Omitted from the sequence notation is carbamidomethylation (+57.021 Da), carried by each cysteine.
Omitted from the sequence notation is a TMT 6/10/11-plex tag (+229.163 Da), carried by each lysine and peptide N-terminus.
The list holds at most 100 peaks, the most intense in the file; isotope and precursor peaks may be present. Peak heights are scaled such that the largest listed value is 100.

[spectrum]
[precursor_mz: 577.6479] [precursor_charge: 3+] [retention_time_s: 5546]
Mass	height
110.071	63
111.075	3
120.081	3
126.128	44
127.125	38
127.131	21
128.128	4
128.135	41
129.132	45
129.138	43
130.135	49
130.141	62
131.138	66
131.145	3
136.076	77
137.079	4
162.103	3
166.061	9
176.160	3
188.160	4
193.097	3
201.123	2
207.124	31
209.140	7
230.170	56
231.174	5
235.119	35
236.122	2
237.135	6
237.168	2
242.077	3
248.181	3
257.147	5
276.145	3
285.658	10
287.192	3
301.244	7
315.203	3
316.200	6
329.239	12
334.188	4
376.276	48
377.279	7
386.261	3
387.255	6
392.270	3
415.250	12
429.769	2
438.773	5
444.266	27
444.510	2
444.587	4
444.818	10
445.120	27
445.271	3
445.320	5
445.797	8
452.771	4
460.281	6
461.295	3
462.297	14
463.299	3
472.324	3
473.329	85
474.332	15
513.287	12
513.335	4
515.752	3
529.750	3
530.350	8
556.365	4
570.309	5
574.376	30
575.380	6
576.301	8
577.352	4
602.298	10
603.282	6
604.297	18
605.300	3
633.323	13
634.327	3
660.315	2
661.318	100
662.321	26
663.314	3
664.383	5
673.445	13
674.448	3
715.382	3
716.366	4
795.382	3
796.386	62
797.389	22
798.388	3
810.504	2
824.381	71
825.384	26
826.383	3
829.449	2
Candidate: VDCGYPHVTPK 0.99
Chemical formula: C72[13C]8H125N17[15N]2O21S | Matched intensity: 83% | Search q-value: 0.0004 | From protein: Trefoil factor 3 (TFF3, Q07654) | Location: 40-50 | Taxon: Homo sapiens | Neutral mass: 1729.922 Da | Residues the ladder does not order: none
Fragment ions:
110.071	H immonium
111.075	H immonium isotope
126.128	tag reporter
127.125	tag reporter
127.131	tag reporter
128.128	tag reporter
128.135	tag reporter
129.132	tag reporter
129.138	tag reporter
130.135	tag reporter
130.141	tag reporter
131.138	tag reporter
131.145	tag reporter
136.076	Y immonium
137.079	Y immonium isotope
201.123	int(VT)
207.124	int(PH-CO)
209.140	int(HV-CO)
230.170	whole tag
231.174	whole tag isotope
235.119	int(PH)
236.122	int(PH) isotope
237.135	int(HV)
237.168	y2++
301.244	a1+
329.239	b1+
334.188	int(PHV)
376.276	y1+
377.279	y1+ isotope
444.266	b2+
473.329	y2+
474.332	y2+ isotope
529.750	b7++
556.365	y3-H2O+
574.376	y3+
575.380	y3+ isotope
604.297	b3+
605.300	b3+ isotope
633.323	a4+
634.327	a4+ isotope
661.318	b4+
662.321	b4+ isotope
673.445	y4+
674.448	y4+ isotope
796.386	a5+
797.389	a5+ isotope
798.388	a5+ 2nd isotope
810.504	y5+
824.381	b5+
825.384	b5+ isotope
826.383	b5+ 2nd isotope

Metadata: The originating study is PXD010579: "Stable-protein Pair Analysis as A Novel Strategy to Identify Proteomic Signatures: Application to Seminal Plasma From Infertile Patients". Organism of origin: Homo sapiens. Recorded for this sample: material: seminal plasma. Peptides were produced with trypsin as the protease. Run on LTQ Orbitrap Velos, fragmented with HCD.